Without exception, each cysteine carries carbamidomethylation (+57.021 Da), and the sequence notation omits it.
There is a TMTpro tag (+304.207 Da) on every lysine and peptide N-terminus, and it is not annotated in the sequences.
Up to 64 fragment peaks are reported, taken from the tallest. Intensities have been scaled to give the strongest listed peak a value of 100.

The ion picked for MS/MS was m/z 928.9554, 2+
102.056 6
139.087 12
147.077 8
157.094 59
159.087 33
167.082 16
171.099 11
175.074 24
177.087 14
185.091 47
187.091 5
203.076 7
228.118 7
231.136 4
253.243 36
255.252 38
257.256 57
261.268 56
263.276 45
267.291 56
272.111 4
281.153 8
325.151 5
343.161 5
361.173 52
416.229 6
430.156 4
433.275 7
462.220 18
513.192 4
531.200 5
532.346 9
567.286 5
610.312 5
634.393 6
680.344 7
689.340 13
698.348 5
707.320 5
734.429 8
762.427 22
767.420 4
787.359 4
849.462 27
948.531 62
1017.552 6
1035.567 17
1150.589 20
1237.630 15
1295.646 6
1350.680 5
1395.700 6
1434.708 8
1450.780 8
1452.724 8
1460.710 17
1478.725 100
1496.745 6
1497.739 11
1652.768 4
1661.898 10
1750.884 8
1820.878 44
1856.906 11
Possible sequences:
#1 QVTESVSDSGTTPSSA, 99%
Elemental formula: C69[13C]7H126N18[15N]2O33
Monoisotopic mass: 1855.8972 Da
Bond coverage: 11 of 15
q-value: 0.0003
Source protein: Protein CutA (Cuta, A0A9J7H9I0)
Protein positions: 174-189
Neutral mass: 1855.896 Da
Stretches of unproven order: T3-E4, G10-T11, P13-S14, S15-A16
Matched peaks: 102.056 [Imm-E], 177.087 [y2], 343.161 [y4-18], 361.173 [y4], 433.275 [b1], 462.220 [y5], 532.346 [b2], 707.320 [y8], 762.427 [b4], 849.462 [b5], 948.531 [b6], 1017.552 [b7-18], 1035.567 [b7], 1150.589 [b8], 1237.630 [b9], 1395.700 [b11], 1478.725 [b12-18], 1496.745 [b12], 1497.739 [b12 13C], 1856.906 [prec]

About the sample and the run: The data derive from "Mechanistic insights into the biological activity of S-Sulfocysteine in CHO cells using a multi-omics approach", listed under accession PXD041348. Organism(s): Cricetulus griseus. Conditions of this sample: run type: fraction series; strain: CHO-K1 GS; material: cells; extract: tryptic peptides, high pH reversed-phase fraction; fraction: fraction 1. For digestion, trypsin was used. MS/MS acquired on timsTOF Pro.